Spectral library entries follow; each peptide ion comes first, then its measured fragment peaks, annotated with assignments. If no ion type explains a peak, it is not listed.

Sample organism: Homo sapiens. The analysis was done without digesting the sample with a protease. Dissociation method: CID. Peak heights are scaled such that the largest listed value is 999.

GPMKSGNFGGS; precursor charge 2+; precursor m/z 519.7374
260.142, 51 (internal MK); 286.122, 122 (b(3));
349.149, 62 (y(4)-H2O); 367.160, 162 (y(4));
406.173, 61 (internal SGNF); 414.217, 208 (b(4));
430.191, 66 (b(9)-NH3++); 438.703, 89 (b(9)++);
458.209, 94 (b(10)-H2O++); 458.706, 168 (b(10)-NH3++);
467.218, 130 (b(10)++); 481.201, 88 (y(5));
510.732, 999 (prec-H2O++); 558.268, 80 (b(6));
607.240, 61 (y(7)-H2O); 625.257, 281 (y(7));
672.314, 158 (b(7)); 753.353, 254 (y(8));
819.384, 267 (b(8)); 876.407, 197 (b(9));
884.390, 108 (y(9)); 933.414, 31 (b(10))
Certainty: 0.99

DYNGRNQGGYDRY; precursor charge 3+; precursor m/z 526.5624
251.103, 302 (a(2)); 279.098, 109 (b(2));
365.663, 11 (y(6)++); 375.130, 16 (b(3)-H2O);
393.141, 25 (b(3)); 415.680, 22 (b(7)-H2O++);
416.174, 79 (b(7)-NH3++); 420.688, 13 (y(7)-H2O++);
424.685, 86 (b(7)++); 429.690, 19 (y(7)++);
433.865, 31 (y(11)+++); 444.192, 21 (b(8)-H2O++);
444.684, 50 (b(8)-NH3++); 453.203, 110 (y(3));
472.700, 14 (b(9)-H2O++); 473.199, 33 (b(9)-NH3++);
481.712, 26 (b(9)++); 486.712, 36 (y(8)++);
488.219, 29 (y(12)+++); 520.554, 32 (prec-H2O+++);
554.728, 12 (b(10)-NH3++); 563.237, 21 (b(10)++);
564.758, 28 (y(9)++); 584.762, 34 (y(10)-NH3++);
593.274, 332 (y(10)++); 606.263, 16 (b(5));
616.275, 60 (y(4)); 641.284, 13 (y(11)-H2O++);
641.782, 145 (y(11)-NH3++); 650.295, 999 (y(11)++);
673.295, 99 (y(5)); 720.297, 11 (b(6));
730.316, 154 (y(6))
Certainty: 0.99

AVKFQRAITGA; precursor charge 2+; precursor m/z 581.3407
248.122, 110 (y(3)); 446.274, 115 (b(4));
457.785, 215 (b(8)++); 487.771, 86 (y(9)-NH3++);
496.288, 999 (y(9)++); 499.297, 71 (b(9)-H2O++);
508.307, 287 (b(9)++); 536.815, 145 (b(10)++);
545.820, 134 (y(10)++); 572.333, 99 (prec-H2O++);
572.830, 137 (prec-NH3++); 588.344, 122 (y(6));
716.408, 233 (y(7)); 730.427, 49 (b(6));
801.477, 102 (b(7)); 863.475, 640 (y(8));
914.559, 307 (b(8)); 991.569, 89 (y(9))
Certainty: 0.99

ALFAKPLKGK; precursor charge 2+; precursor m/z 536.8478
204.131, 107 (y(2)); 332.195, 120 (b(3));
403.232, 210 (b(4)); 444.787, 627 (y(8)++);
527.844, 999 (prec-H2O++); 542.362, 210 (y(5));
670.456, 196 (y(6)); 888.559, 185 (y(8))
Certainty: 0.99